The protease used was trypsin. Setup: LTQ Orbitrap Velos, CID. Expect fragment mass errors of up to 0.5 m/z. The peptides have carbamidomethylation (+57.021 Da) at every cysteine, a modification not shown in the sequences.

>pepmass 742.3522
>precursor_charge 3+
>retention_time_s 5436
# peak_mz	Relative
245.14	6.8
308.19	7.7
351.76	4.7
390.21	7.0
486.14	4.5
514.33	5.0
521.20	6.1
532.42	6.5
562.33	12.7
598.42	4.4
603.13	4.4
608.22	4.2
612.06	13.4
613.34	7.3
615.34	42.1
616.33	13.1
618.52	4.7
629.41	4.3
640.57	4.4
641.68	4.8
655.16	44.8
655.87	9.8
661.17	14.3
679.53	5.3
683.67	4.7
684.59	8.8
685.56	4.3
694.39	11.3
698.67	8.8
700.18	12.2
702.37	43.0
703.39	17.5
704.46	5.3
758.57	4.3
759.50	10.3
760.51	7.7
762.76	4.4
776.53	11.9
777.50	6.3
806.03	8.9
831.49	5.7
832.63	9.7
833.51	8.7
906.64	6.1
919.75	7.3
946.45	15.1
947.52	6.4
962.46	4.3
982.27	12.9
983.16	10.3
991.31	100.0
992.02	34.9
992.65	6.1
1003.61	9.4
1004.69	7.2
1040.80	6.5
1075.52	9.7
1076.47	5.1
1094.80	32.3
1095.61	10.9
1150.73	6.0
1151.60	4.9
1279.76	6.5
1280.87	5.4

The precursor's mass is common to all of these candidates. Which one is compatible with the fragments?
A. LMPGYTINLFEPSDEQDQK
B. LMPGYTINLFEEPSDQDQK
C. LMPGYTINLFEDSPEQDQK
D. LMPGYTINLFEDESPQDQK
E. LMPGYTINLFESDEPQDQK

Result: D, LMPGYTINLFEDESPQDQK. Ion matches (b and y): 13 for A, 12 for B, 13 for C, 17 for D and 14 for E.

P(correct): 0.99
Peak labels:
390.21,y3
615.34,y5
308.19,y5(2+)
702.37,y6
351.76,y6(2+)
831.49,y7
946.45,y8
1075.52,y9
612.06,y10(2+)
832.63,y14(2+)
991.31,y17(2+)
245.14,b2
562.33,b5
776.53,b7
1003.61,b9
1150.73,b10
1279.76,b11
640.57,b11(2+)
806.03,b14(2+)
598.42,y5-NH3
616.33,y5 isotope
703.39,y6 isotope
777.50,b7 isotope
947.52,y8 isotope
1004.69,b9 isotope
1076.47,y9 isotope
1151.60,b10 isotope
1280.87,b11 isotope